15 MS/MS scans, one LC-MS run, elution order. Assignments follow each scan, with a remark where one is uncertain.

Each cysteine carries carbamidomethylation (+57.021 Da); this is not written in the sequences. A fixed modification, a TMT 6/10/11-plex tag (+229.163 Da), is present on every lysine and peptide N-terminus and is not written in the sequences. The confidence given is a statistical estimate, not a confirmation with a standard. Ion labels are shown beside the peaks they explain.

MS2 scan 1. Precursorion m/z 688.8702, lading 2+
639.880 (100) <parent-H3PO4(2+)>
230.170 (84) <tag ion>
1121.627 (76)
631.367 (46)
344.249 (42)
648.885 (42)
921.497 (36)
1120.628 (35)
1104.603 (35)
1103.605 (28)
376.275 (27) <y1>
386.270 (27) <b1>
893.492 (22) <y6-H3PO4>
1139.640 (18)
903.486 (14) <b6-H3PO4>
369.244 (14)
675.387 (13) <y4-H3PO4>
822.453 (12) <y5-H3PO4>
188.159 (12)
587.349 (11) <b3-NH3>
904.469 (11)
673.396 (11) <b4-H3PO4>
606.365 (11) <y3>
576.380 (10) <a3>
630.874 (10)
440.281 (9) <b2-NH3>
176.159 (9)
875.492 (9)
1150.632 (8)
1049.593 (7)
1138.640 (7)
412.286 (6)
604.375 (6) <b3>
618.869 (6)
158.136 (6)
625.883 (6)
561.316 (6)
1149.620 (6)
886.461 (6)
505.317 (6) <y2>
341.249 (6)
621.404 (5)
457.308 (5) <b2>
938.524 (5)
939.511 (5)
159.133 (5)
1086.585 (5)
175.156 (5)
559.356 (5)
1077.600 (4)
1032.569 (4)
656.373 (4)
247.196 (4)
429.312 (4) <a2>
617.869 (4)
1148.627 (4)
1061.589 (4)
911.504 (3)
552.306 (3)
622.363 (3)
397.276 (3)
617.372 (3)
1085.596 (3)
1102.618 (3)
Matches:
1. RAFS[+79.9663]TEK: 98%
Modified residues: phosphorylation on S4 | Chemical formula: C52[13C]8H100N13[15N]2O19P | Matched intensity: 39% | Neutral mass: 1375.726 Da | Residues the ladder does not order: none

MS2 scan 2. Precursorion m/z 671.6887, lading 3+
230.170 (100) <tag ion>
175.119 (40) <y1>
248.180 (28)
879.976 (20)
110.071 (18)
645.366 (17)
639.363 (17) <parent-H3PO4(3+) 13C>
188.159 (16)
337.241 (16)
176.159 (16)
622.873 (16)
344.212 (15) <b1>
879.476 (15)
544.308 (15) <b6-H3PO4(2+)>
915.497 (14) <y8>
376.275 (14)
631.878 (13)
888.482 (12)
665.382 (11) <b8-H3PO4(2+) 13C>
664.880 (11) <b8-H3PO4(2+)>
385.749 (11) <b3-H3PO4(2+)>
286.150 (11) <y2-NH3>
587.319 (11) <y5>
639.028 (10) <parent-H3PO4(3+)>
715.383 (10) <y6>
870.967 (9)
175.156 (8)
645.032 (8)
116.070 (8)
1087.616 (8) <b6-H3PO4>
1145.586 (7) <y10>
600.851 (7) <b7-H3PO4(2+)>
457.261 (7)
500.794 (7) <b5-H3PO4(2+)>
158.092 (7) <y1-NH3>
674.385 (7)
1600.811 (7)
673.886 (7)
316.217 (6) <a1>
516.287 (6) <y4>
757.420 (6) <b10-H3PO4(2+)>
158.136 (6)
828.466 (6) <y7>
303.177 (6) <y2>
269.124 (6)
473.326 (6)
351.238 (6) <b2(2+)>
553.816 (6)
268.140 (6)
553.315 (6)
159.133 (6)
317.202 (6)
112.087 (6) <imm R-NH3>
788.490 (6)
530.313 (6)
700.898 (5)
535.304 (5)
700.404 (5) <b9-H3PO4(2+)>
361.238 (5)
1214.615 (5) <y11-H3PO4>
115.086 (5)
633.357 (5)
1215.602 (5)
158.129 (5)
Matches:
1. NKS[+79.9663]TESLQANVQR: 98%
Modified residues: phosphorylation on S3 | Chemical formula: C75[13C]8H144N23[15N]2O30P | Matched intensity: 51% | Neutral mass: 2012.044 Da | Residues the ladder does not order: T4-E5, N10-V11

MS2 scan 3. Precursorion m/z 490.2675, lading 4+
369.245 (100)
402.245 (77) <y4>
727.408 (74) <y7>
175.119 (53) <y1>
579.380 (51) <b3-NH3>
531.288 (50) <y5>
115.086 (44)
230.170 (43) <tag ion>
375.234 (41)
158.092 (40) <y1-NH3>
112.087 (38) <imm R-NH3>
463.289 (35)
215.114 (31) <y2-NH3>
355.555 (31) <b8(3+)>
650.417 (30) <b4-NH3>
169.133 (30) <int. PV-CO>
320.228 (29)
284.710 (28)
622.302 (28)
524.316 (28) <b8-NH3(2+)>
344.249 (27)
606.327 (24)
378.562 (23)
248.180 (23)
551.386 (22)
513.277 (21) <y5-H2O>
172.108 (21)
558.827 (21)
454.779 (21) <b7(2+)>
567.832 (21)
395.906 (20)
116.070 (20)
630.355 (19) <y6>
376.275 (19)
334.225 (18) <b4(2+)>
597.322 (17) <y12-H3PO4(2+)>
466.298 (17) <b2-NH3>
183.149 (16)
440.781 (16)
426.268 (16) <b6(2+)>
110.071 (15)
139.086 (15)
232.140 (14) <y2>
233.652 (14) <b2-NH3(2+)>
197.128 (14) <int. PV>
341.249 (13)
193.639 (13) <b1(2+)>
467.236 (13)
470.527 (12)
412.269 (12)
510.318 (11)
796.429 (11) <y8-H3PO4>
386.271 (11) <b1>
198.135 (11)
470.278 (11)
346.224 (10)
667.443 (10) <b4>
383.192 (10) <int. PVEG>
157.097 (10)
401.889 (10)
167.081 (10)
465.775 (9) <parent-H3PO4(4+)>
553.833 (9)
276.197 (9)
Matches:
1. RPLAPSGRS[+79.9663]PVEGLGR: 98%
Modified residues: phosphorylation on S9 | Chemical formula: C78[13C]4H142N26[15N]O26P | Matched intensity: 52% | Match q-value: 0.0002 | Neutral mass: 1957.041 Da | Residues the ladder does not order: P2-A4, P5-S6, G13-L14

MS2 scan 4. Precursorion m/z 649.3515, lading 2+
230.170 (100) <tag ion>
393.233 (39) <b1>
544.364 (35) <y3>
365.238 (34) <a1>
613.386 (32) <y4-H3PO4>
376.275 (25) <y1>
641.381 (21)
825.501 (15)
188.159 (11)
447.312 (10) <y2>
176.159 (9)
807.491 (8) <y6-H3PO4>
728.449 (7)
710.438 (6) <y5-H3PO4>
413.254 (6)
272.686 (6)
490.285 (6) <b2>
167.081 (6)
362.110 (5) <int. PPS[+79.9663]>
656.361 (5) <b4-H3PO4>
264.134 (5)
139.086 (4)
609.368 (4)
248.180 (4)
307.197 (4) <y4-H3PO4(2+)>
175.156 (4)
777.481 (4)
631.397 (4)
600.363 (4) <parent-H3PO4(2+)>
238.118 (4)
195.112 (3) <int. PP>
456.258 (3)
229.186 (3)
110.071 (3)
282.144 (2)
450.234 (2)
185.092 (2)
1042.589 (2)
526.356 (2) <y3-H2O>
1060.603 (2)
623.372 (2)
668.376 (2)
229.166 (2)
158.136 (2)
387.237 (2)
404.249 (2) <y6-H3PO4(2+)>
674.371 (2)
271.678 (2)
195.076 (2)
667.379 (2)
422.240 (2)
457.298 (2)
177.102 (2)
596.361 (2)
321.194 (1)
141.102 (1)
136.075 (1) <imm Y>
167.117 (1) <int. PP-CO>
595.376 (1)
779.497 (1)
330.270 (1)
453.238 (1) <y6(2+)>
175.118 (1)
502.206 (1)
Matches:
1. YPPS[+79.9663]PAK: 99%
Modified residues: phosphorylation on S4 | Chemical formula: C52[13C]8H95N10[15N]2O17P | Matched intensity: 66% | Neutral mass: 1296.688 Da | Residues the ladder does not order: P3-S4

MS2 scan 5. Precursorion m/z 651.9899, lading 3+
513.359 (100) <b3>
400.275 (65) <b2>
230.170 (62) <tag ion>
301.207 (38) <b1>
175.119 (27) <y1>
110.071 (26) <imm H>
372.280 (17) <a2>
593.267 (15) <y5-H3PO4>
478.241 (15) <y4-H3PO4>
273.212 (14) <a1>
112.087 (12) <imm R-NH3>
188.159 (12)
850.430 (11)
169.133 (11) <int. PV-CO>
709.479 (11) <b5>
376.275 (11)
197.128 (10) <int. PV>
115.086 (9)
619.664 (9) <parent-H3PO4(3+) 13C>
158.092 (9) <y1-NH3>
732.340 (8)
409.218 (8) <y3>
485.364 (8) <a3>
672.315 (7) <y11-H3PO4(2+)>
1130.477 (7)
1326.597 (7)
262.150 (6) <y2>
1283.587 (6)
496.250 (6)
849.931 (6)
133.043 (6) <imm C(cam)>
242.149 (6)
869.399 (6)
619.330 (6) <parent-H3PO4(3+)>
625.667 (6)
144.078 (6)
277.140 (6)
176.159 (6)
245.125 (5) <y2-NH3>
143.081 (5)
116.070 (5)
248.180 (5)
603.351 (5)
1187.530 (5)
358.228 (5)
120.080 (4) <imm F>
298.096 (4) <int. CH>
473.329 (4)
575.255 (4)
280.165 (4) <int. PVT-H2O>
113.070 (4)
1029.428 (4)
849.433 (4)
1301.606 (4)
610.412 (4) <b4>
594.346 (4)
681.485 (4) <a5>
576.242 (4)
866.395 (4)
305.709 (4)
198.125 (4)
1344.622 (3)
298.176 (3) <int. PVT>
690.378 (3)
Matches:
1. AVLPVTCHRDS[+79.9663]FSR: 90%
2. AVLPVT[+79.9663]CHRDSFSR: 5%
Modified residues: phosphorylation on S11 | Chemical formula: C78[13C]4H134N24[15N]O26PS | Matched intensity: 72% | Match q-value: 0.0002 | Neutral mass: 1952.948 Da | Residues the ladder does not order: T6-S11

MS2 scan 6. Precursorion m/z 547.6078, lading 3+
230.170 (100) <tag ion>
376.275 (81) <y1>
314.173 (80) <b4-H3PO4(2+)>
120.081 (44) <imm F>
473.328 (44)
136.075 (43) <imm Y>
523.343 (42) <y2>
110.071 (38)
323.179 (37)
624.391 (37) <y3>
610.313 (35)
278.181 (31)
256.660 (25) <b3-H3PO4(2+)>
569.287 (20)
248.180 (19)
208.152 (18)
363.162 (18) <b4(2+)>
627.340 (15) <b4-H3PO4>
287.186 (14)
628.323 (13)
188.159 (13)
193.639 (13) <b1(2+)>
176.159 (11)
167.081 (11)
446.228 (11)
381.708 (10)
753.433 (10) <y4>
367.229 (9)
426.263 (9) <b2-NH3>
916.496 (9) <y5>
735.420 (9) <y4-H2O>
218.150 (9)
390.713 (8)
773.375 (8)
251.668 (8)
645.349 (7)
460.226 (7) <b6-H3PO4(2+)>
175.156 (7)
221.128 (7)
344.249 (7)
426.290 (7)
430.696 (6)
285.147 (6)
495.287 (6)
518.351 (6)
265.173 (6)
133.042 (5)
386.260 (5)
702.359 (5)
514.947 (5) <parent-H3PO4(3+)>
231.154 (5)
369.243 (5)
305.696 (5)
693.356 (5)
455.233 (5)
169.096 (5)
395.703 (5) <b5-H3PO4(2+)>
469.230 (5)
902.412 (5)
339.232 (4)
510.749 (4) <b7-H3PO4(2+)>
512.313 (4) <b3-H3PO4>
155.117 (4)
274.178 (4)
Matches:
1. RGS[+79.9663]DYETFK: 99%
Modified residues: phosphorylation on S3 | Chemical formula: C64[13C]8H112N15[15N]2O24P | Matched intensity: 53% | Neutral mass: 1639.802 Da | Residues the ladder does not order: G2-D4

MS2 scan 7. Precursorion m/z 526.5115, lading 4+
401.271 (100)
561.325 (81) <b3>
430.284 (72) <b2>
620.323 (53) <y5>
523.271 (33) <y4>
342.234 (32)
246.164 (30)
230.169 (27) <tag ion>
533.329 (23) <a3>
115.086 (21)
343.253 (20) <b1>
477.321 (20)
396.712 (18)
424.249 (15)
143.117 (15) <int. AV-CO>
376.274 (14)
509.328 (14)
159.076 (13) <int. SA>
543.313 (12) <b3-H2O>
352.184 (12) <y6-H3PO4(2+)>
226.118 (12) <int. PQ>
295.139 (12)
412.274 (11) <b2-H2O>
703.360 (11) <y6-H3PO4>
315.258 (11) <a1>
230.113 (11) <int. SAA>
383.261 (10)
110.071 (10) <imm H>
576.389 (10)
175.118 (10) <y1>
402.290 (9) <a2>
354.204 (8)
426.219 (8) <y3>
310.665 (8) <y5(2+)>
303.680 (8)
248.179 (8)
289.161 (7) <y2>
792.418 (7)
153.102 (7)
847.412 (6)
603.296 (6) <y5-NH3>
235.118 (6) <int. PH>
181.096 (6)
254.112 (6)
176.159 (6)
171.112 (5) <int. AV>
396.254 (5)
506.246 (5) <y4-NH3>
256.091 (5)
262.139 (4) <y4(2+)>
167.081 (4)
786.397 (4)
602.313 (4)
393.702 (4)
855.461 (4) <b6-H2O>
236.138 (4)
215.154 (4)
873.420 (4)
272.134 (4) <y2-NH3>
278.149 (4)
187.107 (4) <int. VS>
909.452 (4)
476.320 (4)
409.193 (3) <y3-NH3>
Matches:
1. LSMPQSAAVSTT[+79.9663]PPHNR: 95%
Modified residues: phosphorylation on T12 | Chemical formula: C83[13C]4H145N25[15N]O30PS | Matched intensity: 56% | Neutral mass: 2102.017 Da | Residues the ladder does not order: P4-T12

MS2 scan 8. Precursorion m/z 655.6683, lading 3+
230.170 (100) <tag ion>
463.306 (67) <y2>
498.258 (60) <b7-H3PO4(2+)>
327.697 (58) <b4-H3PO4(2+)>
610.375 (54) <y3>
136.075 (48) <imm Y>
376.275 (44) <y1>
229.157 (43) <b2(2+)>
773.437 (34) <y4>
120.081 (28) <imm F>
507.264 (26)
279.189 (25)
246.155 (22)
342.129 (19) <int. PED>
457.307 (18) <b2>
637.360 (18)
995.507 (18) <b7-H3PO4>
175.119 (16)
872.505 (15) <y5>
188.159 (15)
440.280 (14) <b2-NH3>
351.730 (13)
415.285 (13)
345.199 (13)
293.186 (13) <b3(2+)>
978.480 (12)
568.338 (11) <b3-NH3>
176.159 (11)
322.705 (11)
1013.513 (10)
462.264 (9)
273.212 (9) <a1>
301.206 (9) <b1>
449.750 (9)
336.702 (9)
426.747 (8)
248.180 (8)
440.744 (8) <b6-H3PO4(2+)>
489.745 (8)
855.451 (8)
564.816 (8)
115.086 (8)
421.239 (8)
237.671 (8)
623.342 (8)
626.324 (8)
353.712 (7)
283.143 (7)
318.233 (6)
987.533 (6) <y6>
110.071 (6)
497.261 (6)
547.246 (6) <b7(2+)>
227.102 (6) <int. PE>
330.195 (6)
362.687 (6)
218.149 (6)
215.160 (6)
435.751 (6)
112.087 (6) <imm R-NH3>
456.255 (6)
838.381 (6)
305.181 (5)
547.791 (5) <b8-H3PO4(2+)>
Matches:
1. ARQS[+79.9663]PEDVYFSK: 99%
Modified residues: phosphorylation on S4 | Chemical formula: C79[13C]8H136N19[15N]2O28P | Matched intensity: 64% | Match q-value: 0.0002 | Neutral mass: 1963.983 Da | Residues the ladder does not order: S4-E6

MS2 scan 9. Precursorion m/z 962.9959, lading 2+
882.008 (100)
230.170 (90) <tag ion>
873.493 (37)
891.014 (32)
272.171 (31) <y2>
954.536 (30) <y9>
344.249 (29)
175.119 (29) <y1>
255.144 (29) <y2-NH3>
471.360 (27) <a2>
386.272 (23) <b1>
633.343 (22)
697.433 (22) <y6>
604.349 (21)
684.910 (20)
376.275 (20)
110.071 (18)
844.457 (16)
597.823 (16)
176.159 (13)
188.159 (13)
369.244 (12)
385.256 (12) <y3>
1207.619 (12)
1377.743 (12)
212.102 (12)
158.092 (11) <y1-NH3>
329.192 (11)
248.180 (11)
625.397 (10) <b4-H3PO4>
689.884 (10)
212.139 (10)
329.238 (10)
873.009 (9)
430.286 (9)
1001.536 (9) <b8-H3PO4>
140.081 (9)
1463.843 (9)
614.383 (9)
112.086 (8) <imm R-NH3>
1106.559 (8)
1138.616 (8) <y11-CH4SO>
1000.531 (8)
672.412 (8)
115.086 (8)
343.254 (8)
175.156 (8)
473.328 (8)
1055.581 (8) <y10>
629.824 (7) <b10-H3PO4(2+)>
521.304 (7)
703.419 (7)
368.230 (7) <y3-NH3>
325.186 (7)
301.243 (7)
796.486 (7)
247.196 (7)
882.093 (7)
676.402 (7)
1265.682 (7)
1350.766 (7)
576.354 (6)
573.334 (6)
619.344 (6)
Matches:
1. RIGS[+79.9663]M[+15.9949]TGAEQALLPR: 95%
Modified residues: phosphorylation on S4 and oxidation on M5 | Chemical formula: C75[13C]4H139N23[15N]O27PS | Matched intensity: 36% | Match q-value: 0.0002 | Neutral mass: 1923.977 Da | Residues the ladder does not order: I2-M5, G7-E9, Q10-L12

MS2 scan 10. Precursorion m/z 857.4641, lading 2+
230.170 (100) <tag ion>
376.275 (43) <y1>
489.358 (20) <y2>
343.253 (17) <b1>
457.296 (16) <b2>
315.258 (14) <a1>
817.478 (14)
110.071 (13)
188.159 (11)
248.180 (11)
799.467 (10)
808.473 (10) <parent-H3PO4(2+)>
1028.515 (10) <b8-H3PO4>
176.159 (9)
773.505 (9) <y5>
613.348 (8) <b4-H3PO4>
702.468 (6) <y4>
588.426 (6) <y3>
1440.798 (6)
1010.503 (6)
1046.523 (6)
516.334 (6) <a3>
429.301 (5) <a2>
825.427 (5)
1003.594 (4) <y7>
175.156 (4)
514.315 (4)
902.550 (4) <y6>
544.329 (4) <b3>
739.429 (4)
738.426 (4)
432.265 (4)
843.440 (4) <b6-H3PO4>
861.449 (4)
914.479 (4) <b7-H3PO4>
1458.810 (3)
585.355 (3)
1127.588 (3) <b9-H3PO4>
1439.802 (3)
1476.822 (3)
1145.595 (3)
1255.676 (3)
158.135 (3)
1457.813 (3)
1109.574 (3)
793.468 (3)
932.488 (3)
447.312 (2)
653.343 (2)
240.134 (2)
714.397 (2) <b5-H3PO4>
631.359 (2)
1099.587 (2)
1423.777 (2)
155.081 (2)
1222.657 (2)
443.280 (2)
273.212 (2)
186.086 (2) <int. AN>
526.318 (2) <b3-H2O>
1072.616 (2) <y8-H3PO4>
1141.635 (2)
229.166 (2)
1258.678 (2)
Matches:
1. LNSS[+79.9663]TEANVIK: 70%
2. LNSST[+79.9663]EANVIK: 25%
Neutral mass: 1712.914 Da

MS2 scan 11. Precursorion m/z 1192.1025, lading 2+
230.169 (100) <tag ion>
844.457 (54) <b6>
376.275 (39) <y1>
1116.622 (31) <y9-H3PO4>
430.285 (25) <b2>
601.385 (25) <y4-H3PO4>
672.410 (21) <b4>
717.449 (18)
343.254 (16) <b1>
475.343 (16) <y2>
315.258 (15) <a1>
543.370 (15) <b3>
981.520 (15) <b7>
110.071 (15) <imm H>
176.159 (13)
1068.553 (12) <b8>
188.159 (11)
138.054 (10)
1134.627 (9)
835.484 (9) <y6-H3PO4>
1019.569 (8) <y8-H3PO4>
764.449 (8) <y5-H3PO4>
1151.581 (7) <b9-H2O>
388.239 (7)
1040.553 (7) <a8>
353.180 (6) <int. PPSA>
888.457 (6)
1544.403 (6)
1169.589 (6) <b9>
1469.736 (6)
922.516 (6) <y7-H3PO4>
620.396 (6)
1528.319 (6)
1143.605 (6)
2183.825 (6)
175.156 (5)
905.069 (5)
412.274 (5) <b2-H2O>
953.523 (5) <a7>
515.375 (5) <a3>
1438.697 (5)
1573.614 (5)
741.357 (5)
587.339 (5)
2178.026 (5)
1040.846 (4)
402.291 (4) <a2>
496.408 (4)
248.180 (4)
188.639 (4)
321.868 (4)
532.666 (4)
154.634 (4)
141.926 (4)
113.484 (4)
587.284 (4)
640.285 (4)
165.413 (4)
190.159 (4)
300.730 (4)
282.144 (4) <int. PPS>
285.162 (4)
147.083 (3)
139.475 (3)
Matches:
1. LSLEGDHSTPPSAYGS[+79.9663]VK: 99%
Modified residues: phosphorylation on S16 | Chemical formula: C96[13C]8H166N23[15N]2O36P | Matched intensity: 69% | Neutral mass: 2382.190 Da | Residues the ladder does not order: G5-D6, P10-S16

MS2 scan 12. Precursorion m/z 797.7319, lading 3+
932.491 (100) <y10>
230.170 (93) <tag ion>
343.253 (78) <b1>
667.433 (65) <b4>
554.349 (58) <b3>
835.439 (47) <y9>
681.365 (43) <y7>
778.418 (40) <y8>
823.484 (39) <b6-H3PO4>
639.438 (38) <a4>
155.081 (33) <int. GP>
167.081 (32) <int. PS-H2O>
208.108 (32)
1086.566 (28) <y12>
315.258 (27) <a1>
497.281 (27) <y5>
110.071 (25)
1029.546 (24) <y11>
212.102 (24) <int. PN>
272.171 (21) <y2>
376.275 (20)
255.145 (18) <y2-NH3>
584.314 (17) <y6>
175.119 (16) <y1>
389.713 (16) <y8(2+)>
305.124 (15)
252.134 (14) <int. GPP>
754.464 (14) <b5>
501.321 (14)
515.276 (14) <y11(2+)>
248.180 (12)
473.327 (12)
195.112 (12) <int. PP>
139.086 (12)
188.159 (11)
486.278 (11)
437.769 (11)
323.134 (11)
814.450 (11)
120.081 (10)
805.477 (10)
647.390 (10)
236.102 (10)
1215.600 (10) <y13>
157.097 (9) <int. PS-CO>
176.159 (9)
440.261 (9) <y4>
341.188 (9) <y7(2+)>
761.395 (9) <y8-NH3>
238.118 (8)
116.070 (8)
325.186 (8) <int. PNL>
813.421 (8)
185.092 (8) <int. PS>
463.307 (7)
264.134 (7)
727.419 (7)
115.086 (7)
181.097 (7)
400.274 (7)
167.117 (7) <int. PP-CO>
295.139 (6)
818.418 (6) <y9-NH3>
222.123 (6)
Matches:
1. LPNLSS[+79.9663]PSAEGPPGPPSGPAPR: 95%
Modified residues: phosphorylation on S6 | Chemical formula: C99[13C]4H165N27[15N]O35P | Matched intensity: 76% | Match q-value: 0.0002 | Neutral mass: 2390.174 Da | Residues the ladder does not order: P2-N3, S6-A9, P19-A20

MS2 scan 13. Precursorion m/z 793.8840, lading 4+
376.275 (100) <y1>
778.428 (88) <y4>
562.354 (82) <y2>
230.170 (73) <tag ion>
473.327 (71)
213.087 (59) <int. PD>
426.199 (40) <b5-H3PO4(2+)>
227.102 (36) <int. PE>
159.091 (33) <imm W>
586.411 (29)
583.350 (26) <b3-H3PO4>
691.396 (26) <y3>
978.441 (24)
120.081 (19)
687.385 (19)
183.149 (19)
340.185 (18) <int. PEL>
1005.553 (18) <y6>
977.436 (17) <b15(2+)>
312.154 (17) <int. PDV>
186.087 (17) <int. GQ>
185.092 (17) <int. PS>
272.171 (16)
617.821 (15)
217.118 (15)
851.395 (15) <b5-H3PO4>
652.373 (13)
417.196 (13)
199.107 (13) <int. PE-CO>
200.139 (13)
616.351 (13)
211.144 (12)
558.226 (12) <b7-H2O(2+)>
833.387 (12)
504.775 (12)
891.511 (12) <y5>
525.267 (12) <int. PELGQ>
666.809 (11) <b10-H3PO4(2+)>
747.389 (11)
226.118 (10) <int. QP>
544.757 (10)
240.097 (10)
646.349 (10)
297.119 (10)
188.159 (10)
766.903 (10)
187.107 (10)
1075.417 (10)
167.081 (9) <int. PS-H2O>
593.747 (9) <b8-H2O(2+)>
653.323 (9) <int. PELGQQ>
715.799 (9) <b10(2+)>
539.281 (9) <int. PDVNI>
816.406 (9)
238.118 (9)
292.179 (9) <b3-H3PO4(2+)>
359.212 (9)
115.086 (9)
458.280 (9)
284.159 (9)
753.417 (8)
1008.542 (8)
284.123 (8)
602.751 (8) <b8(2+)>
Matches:
1. RQS[+79.9663]ST[+79.9663]PSAPELGQQPDVNISEWK: 75%
2. RQS[+79.9663]S[+79.9663]TPSAPELGQQPDVNISEWK: 15%
Neutral mass: 3171.507 Da

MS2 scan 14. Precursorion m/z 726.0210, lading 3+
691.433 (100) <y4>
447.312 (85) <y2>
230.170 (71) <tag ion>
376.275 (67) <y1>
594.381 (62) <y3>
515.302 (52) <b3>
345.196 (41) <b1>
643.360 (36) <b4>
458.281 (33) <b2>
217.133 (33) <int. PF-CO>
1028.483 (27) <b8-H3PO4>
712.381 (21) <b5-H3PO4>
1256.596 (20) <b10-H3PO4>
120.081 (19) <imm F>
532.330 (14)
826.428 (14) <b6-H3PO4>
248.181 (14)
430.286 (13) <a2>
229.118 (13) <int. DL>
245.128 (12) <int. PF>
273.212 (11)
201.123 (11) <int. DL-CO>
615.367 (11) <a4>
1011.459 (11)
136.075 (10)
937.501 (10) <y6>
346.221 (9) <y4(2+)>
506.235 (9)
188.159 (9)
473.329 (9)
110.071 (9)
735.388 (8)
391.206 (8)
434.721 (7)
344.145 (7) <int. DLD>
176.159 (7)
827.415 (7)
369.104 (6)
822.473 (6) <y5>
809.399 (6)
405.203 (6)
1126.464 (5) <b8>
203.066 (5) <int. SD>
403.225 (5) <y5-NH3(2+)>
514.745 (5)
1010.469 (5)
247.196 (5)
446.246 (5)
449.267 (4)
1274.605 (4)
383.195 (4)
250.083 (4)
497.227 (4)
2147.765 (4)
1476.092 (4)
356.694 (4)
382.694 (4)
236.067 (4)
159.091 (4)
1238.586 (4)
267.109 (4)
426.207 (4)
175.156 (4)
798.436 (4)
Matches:
1. DLGQS[+79.9663]NSDLDMPFAK: 90%
2. DLGQSNS[+79.9663]DLDMPFAK: 5%
Modified residues: phosphorylation on S5 | Chemical formula: C85[13C]8H149N20[15N]2O33PS | Matched intensity: 77% | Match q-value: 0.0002 | Neutral mass: 2175.041 Da | Residues the ladder does not order: S5-D8

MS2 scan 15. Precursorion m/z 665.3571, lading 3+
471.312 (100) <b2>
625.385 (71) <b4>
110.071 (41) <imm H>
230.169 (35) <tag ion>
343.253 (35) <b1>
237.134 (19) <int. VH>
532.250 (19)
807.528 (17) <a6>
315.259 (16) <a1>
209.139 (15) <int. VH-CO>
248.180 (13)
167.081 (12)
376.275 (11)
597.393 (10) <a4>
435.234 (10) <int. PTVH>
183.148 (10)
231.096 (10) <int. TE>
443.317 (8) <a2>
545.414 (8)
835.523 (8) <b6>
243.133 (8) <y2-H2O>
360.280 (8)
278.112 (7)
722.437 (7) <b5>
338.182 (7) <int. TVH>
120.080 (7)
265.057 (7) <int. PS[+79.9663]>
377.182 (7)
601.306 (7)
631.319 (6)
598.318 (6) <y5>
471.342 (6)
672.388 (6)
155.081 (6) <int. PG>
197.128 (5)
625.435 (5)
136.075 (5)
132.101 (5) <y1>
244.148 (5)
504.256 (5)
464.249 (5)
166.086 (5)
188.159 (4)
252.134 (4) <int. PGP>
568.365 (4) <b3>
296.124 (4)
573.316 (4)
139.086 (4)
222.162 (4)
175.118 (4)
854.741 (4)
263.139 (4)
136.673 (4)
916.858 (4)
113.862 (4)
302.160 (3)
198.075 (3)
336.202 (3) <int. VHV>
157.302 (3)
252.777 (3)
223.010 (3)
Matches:
1. LQPGPLPS[+79.9663]PTVHVTEL: 80%
2. LQPGPLPSPT[+79.9663]VHVTEL: 20%
Neutral mass: 1993.049 Da

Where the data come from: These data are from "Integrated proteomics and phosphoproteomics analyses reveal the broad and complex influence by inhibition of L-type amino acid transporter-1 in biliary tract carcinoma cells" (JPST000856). The analysed material came from Homo sapiens. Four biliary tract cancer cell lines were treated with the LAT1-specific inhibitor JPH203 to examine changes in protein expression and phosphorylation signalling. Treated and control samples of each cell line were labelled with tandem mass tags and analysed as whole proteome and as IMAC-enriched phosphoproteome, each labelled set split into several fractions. The sample: strain: KKU-100; material: biliary tract cancer cells; extract: IMAC phosphopeptide enrichment. The sample was digested using trypsin. Source instrument: Q Exactive.